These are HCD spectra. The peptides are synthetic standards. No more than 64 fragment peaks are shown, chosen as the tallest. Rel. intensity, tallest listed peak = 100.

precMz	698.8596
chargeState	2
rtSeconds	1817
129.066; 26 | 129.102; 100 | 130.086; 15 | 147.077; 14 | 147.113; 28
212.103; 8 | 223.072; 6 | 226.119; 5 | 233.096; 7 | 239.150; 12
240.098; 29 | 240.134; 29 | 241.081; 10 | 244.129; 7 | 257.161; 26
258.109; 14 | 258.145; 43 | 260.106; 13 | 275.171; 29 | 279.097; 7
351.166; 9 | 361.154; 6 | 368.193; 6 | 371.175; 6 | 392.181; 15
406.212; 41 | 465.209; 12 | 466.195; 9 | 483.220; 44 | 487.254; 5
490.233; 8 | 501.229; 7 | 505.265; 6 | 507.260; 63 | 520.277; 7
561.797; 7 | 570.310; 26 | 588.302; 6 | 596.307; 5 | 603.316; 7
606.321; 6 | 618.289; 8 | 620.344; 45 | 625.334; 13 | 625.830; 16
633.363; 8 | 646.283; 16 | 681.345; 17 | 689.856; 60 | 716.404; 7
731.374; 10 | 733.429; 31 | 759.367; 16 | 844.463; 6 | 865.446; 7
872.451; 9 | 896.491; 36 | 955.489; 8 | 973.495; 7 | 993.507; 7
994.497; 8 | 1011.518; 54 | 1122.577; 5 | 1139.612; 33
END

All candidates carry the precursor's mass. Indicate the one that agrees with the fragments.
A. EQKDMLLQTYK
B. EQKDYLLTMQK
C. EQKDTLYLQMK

Choice B, EQKDYLLTMQK. Matches among the b and y ions: 7 for A, 12 for B and 8 for C.

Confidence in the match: 0.99
Peak annotations:
| m/z | ion |
|---|---|
| 147.11 | y1 |
| 275.17 | y2 |
| 406.21 | y3 |
| 507.26 | y4 |
| 620.34 | y5 |
| 733.43 | y6 |
| 896.49 | y7 |
| 1011.52 | y8 |
| 1139.61 | y9 |
| 570.31 | y9(2+) |
| 258.11 | b2 |
| 501.23 | b4 |
| 129.10 | y1-H2O |
| 130.09 | y1-NH3 |
| 257.16 | y2-H2O |
| 258.15 | y2-NH3 |
| 490.23 | y4-NH3 |
| 603.32 | y5-NH3 |
| 716.40 | y6-NH3 |
| 993.51 | y8-H2O |
| 994.50 | y8-NH3 |
| 1122.58 | y9-NH3 |
| 561.80 | y9-NH3(2+) |
| 625.33 | y10-H2O(2+) |
| 625.83 | y10-NH3(2+) |
| 240.10 | b2-H2O |
| 241.08 | b2-NH3 |
| 368.19 | b3-H2O |
| 483.22 | b4-H2O |
| 646.28 | b5-H2O |
| 759.37 | b6-H2O |
| 872.45 | b7-H2O |
| 973.50 | b8-H2O |
| 487.25 | b8-H2O(2+) |
| 689.86 | parent-H2O(2+) |
| 233.10 | internal-TM |
| 244.13 | internal-KD |
| 260.11 | internal-MQ |
| 279.10 | internal-DY |
| 361.15 | internal-TMQ |
| 392.18 | internal-DYL |
| 505.27 | internal-DYLL |
| 520.28 | internal-KDYL |